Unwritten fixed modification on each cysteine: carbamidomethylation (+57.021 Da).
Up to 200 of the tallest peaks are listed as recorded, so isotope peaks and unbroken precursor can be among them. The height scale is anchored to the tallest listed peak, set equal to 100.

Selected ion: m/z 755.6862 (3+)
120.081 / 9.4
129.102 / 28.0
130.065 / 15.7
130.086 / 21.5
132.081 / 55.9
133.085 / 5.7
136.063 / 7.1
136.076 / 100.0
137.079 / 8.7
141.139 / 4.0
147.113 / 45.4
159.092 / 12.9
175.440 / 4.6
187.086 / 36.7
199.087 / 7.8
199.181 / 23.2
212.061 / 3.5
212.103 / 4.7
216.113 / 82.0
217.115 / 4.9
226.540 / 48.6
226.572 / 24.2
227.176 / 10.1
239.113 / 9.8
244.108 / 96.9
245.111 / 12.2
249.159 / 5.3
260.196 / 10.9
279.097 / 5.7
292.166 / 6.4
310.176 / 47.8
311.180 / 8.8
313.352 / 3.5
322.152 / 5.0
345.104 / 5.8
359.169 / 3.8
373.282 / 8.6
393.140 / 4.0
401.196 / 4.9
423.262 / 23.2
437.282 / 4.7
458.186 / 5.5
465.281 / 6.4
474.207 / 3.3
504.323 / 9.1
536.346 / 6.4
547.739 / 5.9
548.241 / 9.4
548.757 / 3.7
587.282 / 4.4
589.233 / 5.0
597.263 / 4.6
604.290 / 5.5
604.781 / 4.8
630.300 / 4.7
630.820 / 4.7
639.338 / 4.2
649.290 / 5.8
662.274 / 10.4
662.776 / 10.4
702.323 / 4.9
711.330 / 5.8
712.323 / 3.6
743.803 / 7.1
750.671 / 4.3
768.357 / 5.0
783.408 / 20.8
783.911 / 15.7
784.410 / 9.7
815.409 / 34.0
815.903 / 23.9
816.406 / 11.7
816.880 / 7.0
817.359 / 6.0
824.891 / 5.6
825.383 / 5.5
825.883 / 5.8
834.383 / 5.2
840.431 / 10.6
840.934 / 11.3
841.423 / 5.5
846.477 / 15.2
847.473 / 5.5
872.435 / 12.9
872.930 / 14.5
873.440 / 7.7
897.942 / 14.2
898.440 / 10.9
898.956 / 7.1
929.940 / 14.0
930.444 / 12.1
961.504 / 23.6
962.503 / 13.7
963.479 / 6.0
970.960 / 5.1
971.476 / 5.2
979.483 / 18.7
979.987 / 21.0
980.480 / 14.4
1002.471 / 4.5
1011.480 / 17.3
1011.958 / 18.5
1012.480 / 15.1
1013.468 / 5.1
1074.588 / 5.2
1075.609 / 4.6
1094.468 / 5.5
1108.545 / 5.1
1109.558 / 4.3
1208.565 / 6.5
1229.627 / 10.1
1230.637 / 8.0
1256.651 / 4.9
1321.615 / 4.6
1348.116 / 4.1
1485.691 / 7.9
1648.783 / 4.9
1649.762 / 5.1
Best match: GWYDNPM(+15.99)RPGNDFYILYK, 99%
PTMs: oxidation on M7
Elemental formula: C106H145N25O29S
Calculated mass: 2264.0361 Da
Matched intensity: 59%
Cleavages seen: 11 of 17
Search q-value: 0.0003
Measured neutral mass: 2264.037 Da
Residues whose order the peaks leave open: G1-W2, P6-R8, P9-N11, F13-Y14
Assignments: {"147.113": "y1", "310.176": "y2", "423.262": "y3", "536.346": "y4", "846.477": "y6", "961.504": "y7", "1229.627": "y10", "815.409": "y13++", "872.435": "y14++", "929.940": "y15++", "1011.480": "y16++", "244.108": "b2", "129.102": "y1-H2O", "130.086": "y1-NH3", "292.166": "y2-H2O", "783.408": "y13-CH4SO++", "840.431": "y14-CH4SO++", "897.942": "y15-CH4SO++", "979.483": "y16-CH4SO++", "1002.471": "y16-H2O++", "216.113": "a2", "199.181": "int. IL-CO", "212.103": "int. NP", "227.176": "int. IL", "279.097": "int. YD", "311.180": "int. RPG", "393.140": "int. YDN", "401.196": "int. PM(+15.99)R", "120.081": "immonium F", "136.076": "immonium Y", "159.092": "immonium W", "137.079": "immonium Y M+1", "217.115": "a2 M+1", "245.111": "b2 M+1", "783.911": "y13-CH4SO++ M+1", "784.410": "y13-CH4SO++ M+2", "840.934": "y14-CH4SO++ M+1", "847.473": "y6 M+1", "872.930": "y14++ M+1", "898.440": "y15-CH4SO++ M+1", "930.444": "y15++ M+1", "962.503": "y7 M+1", "979.987": "y16-CH4SO++ M+1", "980.480": "y16-CH4SO++ M+2", "1230.637": "y10 M+1"}

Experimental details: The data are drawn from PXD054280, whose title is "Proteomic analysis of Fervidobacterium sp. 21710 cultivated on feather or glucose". Digestion enzyme: trypsin. Instrument of acquisition: Orbitrap Exploris 480.